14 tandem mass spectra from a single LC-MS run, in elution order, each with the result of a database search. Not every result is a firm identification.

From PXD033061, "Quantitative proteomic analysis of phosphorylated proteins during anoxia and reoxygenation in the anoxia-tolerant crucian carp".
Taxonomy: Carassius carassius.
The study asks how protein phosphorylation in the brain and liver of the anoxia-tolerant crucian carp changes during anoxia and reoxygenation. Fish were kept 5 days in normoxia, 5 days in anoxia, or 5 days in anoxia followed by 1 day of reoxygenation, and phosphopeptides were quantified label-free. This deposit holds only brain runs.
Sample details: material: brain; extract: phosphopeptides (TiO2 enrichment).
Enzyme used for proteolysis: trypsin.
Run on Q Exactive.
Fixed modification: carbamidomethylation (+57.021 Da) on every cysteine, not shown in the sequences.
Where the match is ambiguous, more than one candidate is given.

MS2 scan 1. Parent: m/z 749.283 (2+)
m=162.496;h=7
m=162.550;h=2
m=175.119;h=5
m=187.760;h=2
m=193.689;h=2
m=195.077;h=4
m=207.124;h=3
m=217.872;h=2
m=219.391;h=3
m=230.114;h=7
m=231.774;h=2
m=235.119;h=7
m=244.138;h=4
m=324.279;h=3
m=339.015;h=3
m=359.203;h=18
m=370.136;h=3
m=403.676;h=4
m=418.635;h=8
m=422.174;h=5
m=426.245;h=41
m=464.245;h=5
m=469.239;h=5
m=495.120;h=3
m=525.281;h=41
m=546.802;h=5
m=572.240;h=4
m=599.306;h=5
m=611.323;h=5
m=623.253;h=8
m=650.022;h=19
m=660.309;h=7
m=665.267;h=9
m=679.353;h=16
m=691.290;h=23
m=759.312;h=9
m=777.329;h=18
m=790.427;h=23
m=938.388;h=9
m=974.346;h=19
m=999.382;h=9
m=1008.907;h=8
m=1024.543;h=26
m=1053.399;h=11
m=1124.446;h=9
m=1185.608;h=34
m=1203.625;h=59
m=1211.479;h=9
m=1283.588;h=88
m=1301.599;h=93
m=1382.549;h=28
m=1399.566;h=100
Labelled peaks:
175.12	y1 +R
422.17	y3 +CS
665.27	y5 +QD
938.39	y7 +CI
1053.40	y8 +D
1124.45	y9 +A
1211.48	y10 +S
1382.55	y12 +GN
244.14	y2-H2O
Leading candidate: DGNSADCIQDCSR 0.75

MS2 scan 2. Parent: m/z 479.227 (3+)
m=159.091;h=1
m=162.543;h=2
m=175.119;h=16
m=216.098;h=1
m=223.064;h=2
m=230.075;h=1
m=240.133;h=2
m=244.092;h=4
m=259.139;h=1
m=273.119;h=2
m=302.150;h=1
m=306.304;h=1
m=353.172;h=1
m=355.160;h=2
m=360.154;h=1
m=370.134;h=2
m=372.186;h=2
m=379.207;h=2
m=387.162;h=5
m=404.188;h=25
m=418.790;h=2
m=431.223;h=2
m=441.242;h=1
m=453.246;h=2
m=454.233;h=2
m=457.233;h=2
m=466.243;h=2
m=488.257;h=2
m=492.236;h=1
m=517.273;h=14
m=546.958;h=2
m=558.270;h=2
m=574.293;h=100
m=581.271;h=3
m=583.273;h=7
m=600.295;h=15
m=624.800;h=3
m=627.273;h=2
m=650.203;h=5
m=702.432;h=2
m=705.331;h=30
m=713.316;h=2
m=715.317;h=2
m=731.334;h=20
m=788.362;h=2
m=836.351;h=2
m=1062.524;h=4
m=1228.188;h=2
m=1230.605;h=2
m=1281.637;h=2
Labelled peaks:
175.12	y1 +R
404.19	y3 +ND
517.27	y4 +L
259.14	y4(2+)
574.29	y5 +G
705.33	y6 +M
353.17	y6(2+)
244.09	b2 +NE
372.19	b3 +K
600.30	b5 +VE
731.33	b6 +M
273.12	y2-NH3
387.16	y3-NH3
355.16	b3-NH3
453.25	b4-H2O
454.23	b4-NH3
583.27	b5-NH3
713.32	b6-H2O
216.10	a2
230.08	internal ND
302.15	internal MGL
Leading candidate: NEKVEMMGLNDR 0.99
Backbone bonds with an ion: 8 of 11

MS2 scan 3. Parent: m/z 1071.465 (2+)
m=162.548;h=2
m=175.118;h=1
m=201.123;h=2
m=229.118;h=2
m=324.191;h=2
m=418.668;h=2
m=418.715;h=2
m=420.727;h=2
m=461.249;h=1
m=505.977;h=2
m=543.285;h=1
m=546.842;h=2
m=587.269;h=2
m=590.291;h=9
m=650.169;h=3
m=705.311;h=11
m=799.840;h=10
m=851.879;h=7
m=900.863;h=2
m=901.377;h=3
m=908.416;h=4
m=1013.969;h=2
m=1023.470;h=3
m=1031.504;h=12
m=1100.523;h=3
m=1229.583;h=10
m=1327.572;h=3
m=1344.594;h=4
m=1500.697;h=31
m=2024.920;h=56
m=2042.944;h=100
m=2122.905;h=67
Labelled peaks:
175.12	y1 +R
461.25	y4 +ASQ
590.29	y5 +E
705.31	y6 +D
1031.50	y9 +PTK
1327.57	y11 +ES(+79.97)
799.84	y14(2+) +GVD
900.86	y16(2+) +SN(+0.98)
229.12	b2 +EV
1100.52	y10-H3PO4
1229.58	y11-H3PO4
1344.59	y12-H3PO4
1500.70	y14-H3PO4
851.88	y16-H3PO4(2+)
908.42	y17-H3PO4(2+)
324.19	b3-H2O
201.12	a2
Leading candidate: EVISN(+0.98)GVDES(+79.97)PTKDEASQR 0.90
Backbone bonds with an ion: 9 of 18
From protein: Neurofilament medium polypeptide-like (LOC113064186, A0A6P6M1L2)
Location: 755-773

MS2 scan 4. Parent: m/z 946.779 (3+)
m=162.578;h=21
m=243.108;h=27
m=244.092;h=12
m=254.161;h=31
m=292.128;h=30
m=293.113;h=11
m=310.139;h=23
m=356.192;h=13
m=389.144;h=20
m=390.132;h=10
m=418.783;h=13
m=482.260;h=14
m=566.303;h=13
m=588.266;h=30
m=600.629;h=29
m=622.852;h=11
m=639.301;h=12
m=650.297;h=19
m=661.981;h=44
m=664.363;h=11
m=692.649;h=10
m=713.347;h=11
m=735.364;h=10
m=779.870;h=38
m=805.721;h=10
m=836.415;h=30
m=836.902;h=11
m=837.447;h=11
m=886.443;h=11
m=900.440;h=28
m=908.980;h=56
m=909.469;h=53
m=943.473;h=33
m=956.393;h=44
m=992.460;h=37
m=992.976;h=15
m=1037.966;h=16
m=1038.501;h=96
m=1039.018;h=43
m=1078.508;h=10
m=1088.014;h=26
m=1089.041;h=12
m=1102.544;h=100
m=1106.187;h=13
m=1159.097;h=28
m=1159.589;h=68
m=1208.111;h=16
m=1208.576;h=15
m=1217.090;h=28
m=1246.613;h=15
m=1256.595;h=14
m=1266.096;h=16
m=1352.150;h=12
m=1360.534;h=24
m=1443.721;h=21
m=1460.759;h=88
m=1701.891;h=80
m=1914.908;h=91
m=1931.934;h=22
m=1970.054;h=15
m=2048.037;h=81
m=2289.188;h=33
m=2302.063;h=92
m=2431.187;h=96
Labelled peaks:
310.14	y2 +QY
254.16	b2 +RP
482.26	b8(2+)
1443.72	b12
779.87	b13(2+) +D
836.42	b14(2+) +L
900.44	b15(2+) +Q
1914.91	b16 +D
1037.97	b17(2+) +C
2302.06	b19 +VQ
292.13	y2-H2O
293.11	y2-NH3
622.85	b11-H3PO4(2+)
713.35	b12-H2O(2+)
1460.76	b13-H3PO4
1701.89	b15-H3PO4
1078.51	b18-H2O(2+)
1102.54	b19-H3PO4(2+)
1159.10	b20-H3PO4(2+)
2431.19	b21-H3PO4
1256.60	b21-NH3(2+)
243.11	internal NQ
244.09	internal QD
356.19	internal QLN
1159.59	b20-H3PO4(2+) isotope
Leading candidate: RPTVESHRVS(+79.97)ITDLQDCVQLNQY 0.85; else RPT(+79.97)VESHRVSITDLQDCVQLNQY 0.05; else RPTVES(+79.97)HRVSITDLQDCVQLNQY 0.05
Backbone bonds with an ion: 10 of 22

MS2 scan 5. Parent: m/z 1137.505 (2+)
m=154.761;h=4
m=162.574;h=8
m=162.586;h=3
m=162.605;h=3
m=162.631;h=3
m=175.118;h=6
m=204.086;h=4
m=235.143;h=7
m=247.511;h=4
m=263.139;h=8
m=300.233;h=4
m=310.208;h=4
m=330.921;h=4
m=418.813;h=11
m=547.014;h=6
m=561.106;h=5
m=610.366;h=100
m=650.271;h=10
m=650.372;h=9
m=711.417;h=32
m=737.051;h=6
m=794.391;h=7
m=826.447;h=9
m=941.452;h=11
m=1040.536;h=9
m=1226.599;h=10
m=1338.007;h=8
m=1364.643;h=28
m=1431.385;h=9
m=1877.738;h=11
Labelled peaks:
175.12	y1 +R
610.37	y5
711.42	y6 +T
826.45	y7 +D
1040.54	y9 +VD
1226.60	y11 +GE
263.14	b2 +YV
794.39	b7
235.14	a2
Leading candidate: YVFQAGQSS(+79.97)GEVDDTPPQIR 0.50; else YVFQAGQS(+79.97)SGEVDDTPPQIR 0.40
From protein: Ectonucleotide pyrophosphatase/phosphodiesterase family member 2-like isoform X1 (LOC113119725, A0A6P6RIZ7)
Location: 42-61

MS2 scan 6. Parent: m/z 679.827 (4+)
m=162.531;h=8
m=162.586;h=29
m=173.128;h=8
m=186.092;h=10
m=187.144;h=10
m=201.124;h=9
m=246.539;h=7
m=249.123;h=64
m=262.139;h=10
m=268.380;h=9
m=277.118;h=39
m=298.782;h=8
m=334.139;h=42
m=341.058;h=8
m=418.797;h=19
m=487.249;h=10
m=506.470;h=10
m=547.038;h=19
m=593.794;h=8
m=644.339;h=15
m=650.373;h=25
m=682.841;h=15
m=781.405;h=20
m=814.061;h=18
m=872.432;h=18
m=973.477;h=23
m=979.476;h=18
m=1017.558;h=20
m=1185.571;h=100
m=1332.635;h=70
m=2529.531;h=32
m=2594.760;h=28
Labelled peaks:
262.14	y2 +DK
644.34	y5 +RPE
872.43	y7 +VE
973.48	y8 +T
487.25	y8(2+)
1185.57	y10 +PD
1332.64	y11 +F
277.12	b2 +FE
334.14	b3 +G
249.12	a2
173.13	internal TV-CO
201.12	internal TV
Leading candidate: FEGLTIAQKS(+79.97)LDFPDTVERPEDK picked at isotope +1 0.65; else FEGLT(+79.97)IAQKSLDFPDTVERPEDK picked at isotope +1 0.20
From protein: Protein PRRC2C-like isoform X1 (LOC113063053, A0A6P6LWZ4)
Location: 945-967

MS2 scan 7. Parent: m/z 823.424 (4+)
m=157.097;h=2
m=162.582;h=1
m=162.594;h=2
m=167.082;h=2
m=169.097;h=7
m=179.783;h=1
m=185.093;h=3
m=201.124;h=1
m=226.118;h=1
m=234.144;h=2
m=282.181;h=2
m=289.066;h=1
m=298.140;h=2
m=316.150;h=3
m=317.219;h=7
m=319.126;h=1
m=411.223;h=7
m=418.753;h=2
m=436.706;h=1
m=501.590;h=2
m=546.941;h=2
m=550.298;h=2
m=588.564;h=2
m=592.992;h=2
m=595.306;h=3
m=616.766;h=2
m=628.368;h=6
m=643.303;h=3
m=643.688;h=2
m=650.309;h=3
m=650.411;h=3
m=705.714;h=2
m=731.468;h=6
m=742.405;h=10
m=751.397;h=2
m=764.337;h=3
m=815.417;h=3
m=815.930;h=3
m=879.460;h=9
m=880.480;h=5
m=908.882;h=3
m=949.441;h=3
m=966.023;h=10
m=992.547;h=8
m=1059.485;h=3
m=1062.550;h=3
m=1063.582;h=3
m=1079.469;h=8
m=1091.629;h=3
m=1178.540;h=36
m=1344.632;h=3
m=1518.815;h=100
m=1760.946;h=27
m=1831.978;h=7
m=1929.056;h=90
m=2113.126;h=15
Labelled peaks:
317.22	y3 +GIK
628.37	y6 +PVD
742.41	y7 +N
879.46	y8 +H
992.55	y9 +I
1091.63	y10 +V
1518.82	y14
1760.95	y16 +LE
1831.98	y17 +A
1929.06	y18 +P
643.69	y18(3+)
2113.13	y20 +PS
1079.47	b10
1178.54	b11 +V
751.40	y14-NH3(2+)
815.93	y15-NH3(2+)
298.14	b3-H3PO4
1344.63	b13-H2O
157.10	internal SP-CO
167.08	internal SP-H2O
169.10	internal PA
185.09	internal SP
201.12	internal VT
226.12	internal PQ
282.18	internal PAL
411.22	internal PALE
595.31	internal PSPALE
Leading candidate: N(+0.98)S(+79.97)IVTSPKGNVPSPALEPQTTVIHNPVDGIK 0.70; else NS(+79.97)IVTSPKGN(+0.98)VPSPALEPQTTVIHNPVDGIK 0.15

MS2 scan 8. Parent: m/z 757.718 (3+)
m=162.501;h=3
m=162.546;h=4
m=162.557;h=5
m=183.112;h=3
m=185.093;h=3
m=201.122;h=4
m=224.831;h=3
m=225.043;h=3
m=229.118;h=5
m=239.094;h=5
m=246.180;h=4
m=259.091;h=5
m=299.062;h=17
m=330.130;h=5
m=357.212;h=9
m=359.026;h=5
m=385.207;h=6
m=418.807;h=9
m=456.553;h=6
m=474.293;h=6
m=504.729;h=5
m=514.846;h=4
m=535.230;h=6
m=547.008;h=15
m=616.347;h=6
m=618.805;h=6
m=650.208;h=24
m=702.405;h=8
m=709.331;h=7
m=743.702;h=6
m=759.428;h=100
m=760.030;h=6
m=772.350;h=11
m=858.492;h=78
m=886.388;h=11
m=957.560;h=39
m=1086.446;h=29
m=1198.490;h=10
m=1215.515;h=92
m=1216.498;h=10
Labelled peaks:
246.18	y2 +VK
474.29	y4 +VE
702.41	y6 +DL
759.43	y7 +G
858.49	y8 +V
957.56	y9 +V
330.13	b6(2+)
772.35	b7 +I
886.39	b8 +N
1215.52	b11 +AEE
357.21	y3-H2O
535.23	b10-NH3(2+)
1198.49	b11-NH3
201.12	internal EV-CO
229.12	internal EV
259.09	internal EE
385.21	internal VGDL
Leading candidate: DGEKN(+0.98)NINAEEVVVGDLVEVK 0.50; else DGEKNN(+0.98)INAEEVVVGDLVEVK 0.45
From protein: Sodium/potassium-transporting ATPase subunit alpha (LOC113044615, A0A6P6JLB6)
Location: 177-197

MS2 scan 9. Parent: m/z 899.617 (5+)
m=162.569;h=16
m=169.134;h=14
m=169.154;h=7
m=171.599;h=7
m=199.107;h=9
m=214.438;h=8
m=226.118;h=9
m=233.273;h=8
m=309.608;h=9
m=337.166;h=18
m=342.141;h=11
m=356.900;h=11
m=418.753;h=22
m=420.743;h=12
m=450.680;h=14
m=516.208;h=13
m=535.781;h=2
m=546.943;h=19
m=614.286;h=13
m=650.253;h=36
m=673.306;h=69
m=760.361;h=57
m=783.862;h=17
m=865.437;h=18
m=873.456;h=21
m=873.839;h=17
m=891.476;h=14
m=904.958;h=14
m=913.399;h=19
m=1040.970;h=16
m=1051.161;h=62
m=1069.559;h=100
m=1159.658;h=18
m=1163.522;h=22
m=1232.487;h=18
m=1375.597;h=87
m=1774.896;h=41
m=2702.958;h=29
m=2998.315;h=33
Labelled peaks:
337.17	y6(2+)
760.36	y7 +S
873.46	y8 +L
1069.56	y10 +PV
1774.90	y17
450.68	b7(2+)
516.21	b8(2+) +M
1232.49	b10 +SN
Leading candidate: RLS(+79.97)DSNFMSNLPN(+0.98)GYMSDLQRPDPPQQSPAPVLSPGSQER 0.20; else RLSDS(+79.97)NFMSNLPNGYMSDLQRPDPPQQSPAPVLSPGSQER picked at isotope +1 0.15; else RLS(+79.97)DSNFMSNLPNGYMSDLQRPDPPQQSPAPVLSPGSQER picked at isotope +1 0.15

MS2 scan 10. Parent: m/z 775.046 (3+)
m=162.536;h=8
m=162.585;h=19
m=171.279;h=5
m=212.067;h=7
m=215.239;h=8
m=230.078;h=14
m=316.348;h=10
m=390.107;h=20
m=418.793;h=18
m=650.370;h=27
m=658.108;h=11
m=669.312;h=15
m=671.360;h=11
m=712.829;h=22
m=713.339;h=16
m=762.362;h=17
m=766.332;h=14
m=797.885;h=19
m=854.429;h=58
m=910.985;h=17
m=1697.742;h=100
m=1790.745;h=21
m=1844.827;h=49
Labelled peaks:
669.31	y6
712.83	y14(2+)
762.36	y15(2+) +V
797.89	y16(2+) +A
854.43	y17(2+) +L
910.99	y18(2+) +L
230.08	b2 +DN
390.11	b3 +C
212.07	b2-H2O
Leading candidate: DNCLLLAVSPANSDLANSDALK with a sodium ion in place of a proton (+21.982 Da); the site is not settled 0.40

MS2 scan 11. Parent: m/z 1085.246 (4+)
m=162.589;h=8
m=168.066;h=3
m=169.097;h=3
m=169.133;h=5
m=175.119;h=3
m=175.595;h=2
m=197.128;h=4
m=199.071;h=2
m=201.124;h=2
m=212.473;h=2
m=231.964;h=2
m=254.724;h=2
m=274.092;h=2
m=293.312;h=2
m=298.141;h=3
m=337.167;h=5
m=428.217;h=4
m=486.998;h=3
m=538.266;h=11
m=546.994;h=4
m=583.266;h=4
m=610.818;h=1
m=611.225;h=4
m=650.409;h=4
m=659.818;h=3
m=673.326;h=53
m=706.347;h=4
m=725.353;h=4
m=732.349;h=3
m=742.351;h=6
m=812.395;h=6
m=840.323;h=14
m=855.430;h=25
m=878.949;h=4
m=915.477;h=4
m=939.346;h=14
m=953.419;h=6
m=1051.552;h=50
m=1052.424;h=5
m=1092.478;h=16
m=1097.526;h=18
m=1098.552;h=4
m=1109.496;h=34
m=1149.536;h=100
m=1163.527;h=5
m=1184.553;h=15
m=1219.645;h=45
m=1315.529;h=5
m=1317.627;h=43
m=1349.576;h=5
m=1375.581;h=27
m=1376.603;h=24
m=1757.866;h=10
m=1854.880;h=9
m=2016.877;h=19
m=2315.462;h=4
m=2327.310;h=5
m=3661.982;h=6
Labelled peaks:
175.12	y1 +R
673.33	y6
337.17	y6(2+)
840.32	y7 +S(+79.97)
953.42	y8 +L
1149.54	y10 +PV
1317.63	y12 +PA
1854.88	y17
201.12	b2 +LS
1109.50	b10
1184.55	b21(2+)
742.35	y7-H3PO4
855.43	y8-H3PO4
428.22	y8-H3PO4(2+)
1051.55	y10-H3PO4
1219.65	y12-H3PO4
878.95	y17-H3PO4(2+)
298.14	b3-H2O
1092.48	b10-NH3
169.10	internal PA
169.13	internal PV-CO
197.13	internal PV
538.27	internal PPQQS
Leading candidate: LSDSNFMSNLPNGYMSDLQRPDPPQQSPAPVLS(+79.97)PGSQER picked at isotope +1 0.75; else LSDSNFMSNLPN(+0.98)GYMSDLQRPDPPQQSPAPVLS(+79.97)PGSQER 0.10
From protein: Synapsin-1 (LOC113096335, A0A6P6P9R4)
Location: 8-46

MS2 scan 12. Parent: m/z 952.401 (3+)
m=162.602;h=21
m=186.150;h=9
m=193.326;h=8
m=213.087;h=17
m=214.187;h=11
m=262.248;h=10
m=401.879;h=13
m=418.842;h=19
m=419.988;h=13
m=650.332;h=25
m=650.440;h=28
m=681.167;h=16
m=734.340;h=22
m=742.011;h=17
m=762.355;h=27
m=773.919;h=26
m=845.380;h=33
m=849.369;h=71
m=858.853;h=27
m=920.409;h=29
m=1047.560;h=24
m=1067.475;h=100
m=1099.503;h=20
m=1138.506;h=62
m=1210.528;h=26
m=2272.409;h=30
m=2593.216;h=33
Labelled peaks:
734.34	y6
849.37	y7 +D
920.41	y8 +A
1067.48	y9 +F
1138.51	y10 +A
762.36	b6
858.85	b14(2+)
845.38	b15-H3PO4(2+)
Leading candidate: KGHYEFPS(+79.97)MEDIMAAFADSSEQQR picked at isotope +1 0.90
Backbone bonds with an ion: 6 of 23
From protein: UPF0606 protein KIAA1549-like (LOC113048314, A0A6P6K1W0)
Location: 1076-1099

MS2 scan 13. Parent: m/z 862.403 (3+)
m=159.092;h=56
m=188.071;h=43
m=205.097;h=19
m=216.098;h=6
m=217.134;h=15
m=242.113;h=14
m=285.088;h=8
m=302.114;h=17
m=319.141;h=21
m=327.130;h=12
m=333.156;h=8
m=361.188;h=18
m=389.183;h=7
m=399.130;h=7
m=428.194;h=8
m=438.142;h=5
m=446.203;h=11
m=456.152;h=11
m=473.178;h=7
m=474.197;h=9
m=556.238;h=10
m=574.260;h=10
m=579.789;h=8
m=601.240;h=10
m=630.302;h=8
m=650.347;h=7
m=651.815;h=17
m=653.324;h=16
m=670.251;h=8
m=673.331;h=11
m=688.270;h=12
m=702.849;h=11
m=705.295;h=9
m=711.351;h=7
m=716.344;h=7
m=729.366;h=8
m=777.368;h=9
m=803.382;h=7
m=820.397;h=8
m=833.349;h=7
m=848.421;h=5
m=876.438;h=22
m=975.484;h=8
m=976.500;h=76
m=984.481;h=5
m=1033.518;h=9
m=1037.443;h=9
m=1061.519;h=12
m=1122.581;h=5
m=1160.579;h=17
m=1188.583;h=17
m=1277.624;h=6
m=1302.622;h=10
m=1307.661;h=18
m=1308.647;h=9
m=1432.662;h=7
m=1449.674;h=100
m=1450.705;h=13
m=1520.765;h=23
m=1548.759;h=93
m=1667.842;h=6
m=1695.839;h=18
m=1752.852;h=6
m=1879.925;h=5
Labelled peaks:
205.10	y1 +W
319.14	y2 +N
705.30	y7
833.35	y8 +Q
1037.44	y10 +FG
242.11	b3 +SGP
389.18	b4 +F
446.20	b5 +G
574.26	b6 +Q
673.33	b7 +V
820.40	b8 +F
976.50	b9 +R
1188.58	b11 +PD
1302.62	b12 +N
651.82	b12(2+)
1548.76	b14 +FV
1695.84	b15 +F
848.42	b15(2+)
1752.85	b16 +G
984.48	b18(2+) +QS
302.11	y2-NH3
473.18	y4-NH3
601.24	y6-NH3
688.27	y7-NH3
428.19	b5-H2O
1432.66	b13-NH3
716.34	b13-H2O(2+)
361.19	a4
1160.58	a11
1520.77	a14
1667.84	a15
216.10	internal QS
327.13	internal PDN
333.16	internal FGQ
474.20	internal PDNF
159.09	immonium W
Leading candidate: SGPFGQVFRPDNFVFGQSGAGNNW 0.99
Backbone bonds with an ion: 16 of 23

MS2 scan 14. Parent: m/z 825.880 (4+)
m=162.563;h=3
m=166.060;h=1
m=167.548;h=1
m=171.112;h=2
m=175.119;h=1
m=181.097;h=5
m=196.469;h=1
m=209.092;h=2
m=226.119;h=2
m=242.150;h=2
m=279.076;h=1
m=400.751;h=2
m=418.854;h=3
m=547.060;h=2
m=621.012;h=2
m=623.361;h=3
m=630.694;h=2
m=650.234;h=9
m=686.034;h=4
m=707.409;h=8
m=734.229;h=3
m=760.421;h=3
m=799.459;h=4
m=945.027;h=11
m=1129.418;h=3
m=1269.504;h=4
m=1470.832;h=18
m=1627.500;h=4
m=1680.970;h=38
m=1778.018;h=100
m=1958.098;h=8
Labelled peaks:
175.12	y1 +R
799.46	y6
623.36	y10(2+)
707.41	y12(2+) +PA
1470.83	y13 +G
1680.97	y15 +PL
1778.02	y16 +P
171.11	b2 +VA
242.15	b3 +A
1958.10	y18-H2O
226.12	internal GPA
279.08	internal T(+79.97)P
Leading candidate: VAAAT(+79.97)PECS(+79.97)PT(+79.97)PTPPLGPAPLHVNLHLFR 0.40; else VAAAT(+79.97)PECS(+79.97)PTPT(+79.97)PPLGPAPLHVNLHLFR 0.25; else VAAATPECS(+79.97)PT(+79.97)PT(+79.97)PPLGPAPLHVNLHLFR 0.10; else VAAAT(+79.97)PECSPT(+79.97)PT(+79.97)PPLGPAPLHVNLHLFR 0.10
From protein: Sickle tail protein-like isoform X2 (LOC113042339, A0A6P6JEY8)
Location: 678-706